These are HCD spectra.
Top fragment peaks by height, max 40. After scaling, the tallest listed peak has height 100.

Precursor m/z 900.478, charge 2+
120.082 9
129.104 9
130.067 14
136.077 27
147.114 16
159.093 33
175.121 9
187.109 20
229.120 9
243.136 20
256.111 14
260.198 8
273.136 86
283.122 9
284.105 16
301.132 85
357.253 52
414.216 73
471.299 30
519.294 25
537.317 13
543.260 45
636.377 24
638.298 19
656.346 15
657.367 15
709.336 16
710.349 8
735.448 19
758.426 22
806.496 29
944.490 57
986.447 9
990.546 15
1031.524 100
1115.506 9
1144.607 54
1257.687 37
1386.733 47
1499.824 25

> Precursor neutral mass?
The expression (m/z − 1.00728) × 2 evaluates to 1798.941 Da.

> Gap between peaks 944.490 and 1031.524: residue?
The observed gap, 87.034, agrees with the residue mass of serine (S), 87.032.

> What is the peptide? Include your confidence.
{"NWIELLSGETWNPLK": "high"}

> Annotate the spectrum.
147.11 -> y1, 260.20 -> y2, 357.25 -> y3, 471.30 -> y4, 657.37 -> y5, 758.43 -> y6, 944.49 -> y8, 1031.52 -> y9, 1144.61 -> y10, 1257.69 -> y11, 1386.73 -> y12, 1499.82 -> y13, 301.13 -> b2, 414.22 -> b3, 543.26 -> b4, 656.35 -> b5, 129.10 -> y1-H2O, 283.12 -> b2-H2O, 284.11 -> b2-NH3, 273.14 -> a2, 243.14 -> IE internal, 159.09 -> imm. W

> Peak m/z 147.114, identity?
The ion y1 accounts for m/z 147.114: the last residue (K), charge 1+.

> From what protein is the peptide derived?
Golgi phosphoprotein 3 (GOLPH3, Q9H4A6), residues 151 to 165.